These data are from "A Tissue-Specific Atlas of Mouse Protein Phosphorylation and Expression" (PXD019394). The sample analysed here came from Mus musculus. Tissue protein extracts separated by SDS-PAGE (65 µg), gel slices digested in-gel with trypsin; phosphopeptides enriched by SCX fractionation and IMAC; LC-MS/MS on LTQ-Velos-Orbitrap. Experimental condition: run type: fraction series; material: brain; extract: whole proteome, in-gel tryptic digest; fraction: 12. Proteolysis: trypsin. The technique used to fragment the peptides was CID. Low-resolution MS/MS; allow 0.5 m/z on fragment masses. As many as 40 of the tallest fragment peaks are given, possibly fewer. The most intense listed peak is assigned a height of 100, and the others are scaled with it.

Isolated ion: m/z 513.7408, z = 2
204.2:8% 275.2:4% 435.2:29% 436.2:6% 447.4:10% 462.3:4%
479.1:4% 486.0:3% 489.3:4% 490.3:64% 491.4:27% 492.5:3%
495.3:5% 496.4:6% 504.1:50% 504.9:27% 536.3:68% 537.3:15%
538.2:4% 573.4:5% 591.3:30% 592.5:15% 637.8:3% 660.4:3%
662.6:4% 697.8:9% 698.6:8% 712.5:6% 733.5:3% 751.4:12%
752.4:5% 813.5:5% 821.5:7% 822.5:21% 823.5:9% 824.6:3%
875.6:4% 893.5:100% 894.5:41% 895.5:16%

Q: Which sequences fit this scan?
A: (cam)-M(ox)ATITC(cam)TR
Probability: 90%

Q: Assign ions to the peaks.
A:
| m/z | ion |
|---|---|
| 436.2 | y3 |
| 537.3 | y4 |
| 751.4 | y6 |
| 822.5 | y7 |
| 490.3 | b4 |
| 591.3 | b5 |
| 573.4 | b5-H2O |
| 462.3 | a4 |
| 491.4 | b4 13C |
| 538.2 | y4 13C |
| 592.5 | b5 13C |
| 752.4 | y6 13C |
| 823.5 | y7 13C |

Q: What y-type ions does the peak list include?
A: y3, y4, y6 and y7.

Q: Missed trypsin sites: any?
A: No.

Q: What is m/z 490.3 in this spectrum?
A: What appears at m/z 490.3 is b4, namely the first 4 residues (MATI), charge 1+.

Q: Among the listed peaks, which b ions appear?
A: b4 and b5.